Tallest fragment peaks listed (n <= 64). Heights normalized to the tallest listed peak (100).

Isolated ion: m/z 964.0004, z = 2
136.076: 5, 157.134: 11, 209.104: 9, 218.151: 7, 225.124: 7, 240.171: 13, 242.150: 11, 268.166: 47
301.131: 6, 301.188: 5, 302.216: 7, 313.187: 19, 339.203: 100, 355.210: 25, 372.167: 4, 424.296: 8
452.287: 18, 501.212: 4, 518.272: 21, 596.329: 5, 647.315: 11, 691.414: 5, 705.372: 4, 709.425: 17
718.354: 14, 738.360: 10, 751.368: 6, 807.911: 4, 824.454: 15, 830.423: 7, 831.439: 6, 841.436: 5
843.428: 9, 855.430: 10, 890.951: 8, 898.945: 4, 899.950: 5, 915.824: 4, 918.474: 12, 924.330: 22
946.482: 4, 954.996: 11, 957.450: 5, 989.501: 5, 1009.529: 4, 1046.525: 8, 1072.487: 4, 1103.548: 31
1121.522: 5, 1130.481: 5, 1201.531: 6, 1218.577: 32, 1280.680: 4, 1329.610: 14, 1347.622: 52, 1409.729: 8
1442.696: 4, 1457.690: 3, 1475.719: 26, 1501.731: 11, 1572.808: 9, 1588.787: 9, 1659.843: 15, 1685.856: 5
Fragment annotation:
136.076  immonium Y
209.104  int HA
218.151  y(2)
240.171  a(2)
268.166  b(2)
301.131  int YH
313.187  int QAL
339.203  b(3)
355.210  y(3)
372.167  int YHA
424.296  a(4)
452.287  b(4)
501.212  int AEYH
518.272  y(4)
596.329  b(12)-H2O^2+
647.315  y(5)
691.414  b(6)-H2O
705.372  b(14)^2+
709.425  b(6)
718.354  y(6)
738.360  y(14)^2+
824.454  b(7)
830.423  y(16)^2+
831.439  y(7)
855.430  b(16)^2+
890.951  b(17)^2+
918.474  y(8)
954.996  precursor-H2O^2+
989.501  y(9)
1009.529  b(10)
1046.525  y(10)
1103.548  y(11)
1218.577  y(12)
1280.680  b(13)
1329.610  y(13)-H2O
1347.622  y(13)
1409.729  b(14)
1475.719  y(14)
1572.808  b(15)
1588.787  y(15)
1659.843  y(16)
Candidates, best first: {"[Delta:H(2)C(2)]-LQALKEDGGASLAEYHAK": "80%"}
Observed mass: 1925.986 Da

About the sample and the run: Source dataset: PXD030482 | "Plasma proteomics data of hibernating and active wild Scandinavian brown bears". The sample was taken from Ursus arctos arctos. EDTA plasma denatured with deoxycholate, reduced, alkylated, 50K MWCO filtration, permeate trypsin digested, StageTip desalted; nanoLC (C18, 60 min gradient) Q Exactive HF, data-dependent top-20 HCD, positive mode. Sample conditions: material: blood plasma (EDTA); extract: 50K MWCO filter permeate. Peptides were generated by digestion with trypsin. Instrument = Q Exactive HF; fragmentation = HCD.